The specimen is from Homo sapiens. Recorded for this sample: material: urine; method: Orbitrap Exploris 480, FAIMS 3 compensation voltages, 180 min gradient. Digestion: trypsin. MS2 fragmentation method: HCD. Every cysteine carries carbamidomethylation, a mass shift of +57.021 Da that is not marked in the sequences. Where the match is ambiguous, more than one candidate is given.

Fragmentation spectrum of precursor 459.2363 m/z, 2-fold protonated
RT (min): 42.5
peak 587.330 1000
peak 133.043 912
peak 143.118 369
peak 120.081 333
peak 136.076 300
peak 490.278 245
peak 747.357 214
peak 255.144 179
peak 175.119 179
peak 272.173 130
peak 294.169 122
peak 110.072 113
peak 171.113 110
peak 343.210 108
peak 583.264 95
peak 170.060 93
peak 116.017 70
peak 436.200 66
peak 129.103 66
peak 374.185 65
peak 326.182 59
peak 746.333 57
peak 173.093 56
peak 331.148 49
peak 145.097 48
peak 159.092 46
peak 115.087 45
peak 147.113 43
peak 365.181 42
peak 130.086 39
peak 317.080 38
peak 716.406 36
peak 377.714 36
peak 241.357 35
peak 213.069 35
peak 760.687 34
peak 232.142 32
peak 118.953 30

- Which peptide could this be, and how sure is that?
  GLCPFAPR - 99%

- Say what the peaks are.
  587.330 [y5], 133.043 [imm. C(cam)], 143.118 [a2], 120.081 [imm. F], 490.278 [y4], 747.357 [y6], 255.144 [y2-NH3], 175.119 [y1], 272.173 [y2], 294.169 [y5++], 171.113 [b2], 343.210 [y3], 374.185 [y6++], 326.182 [y3-NH3], 331.148 [b3]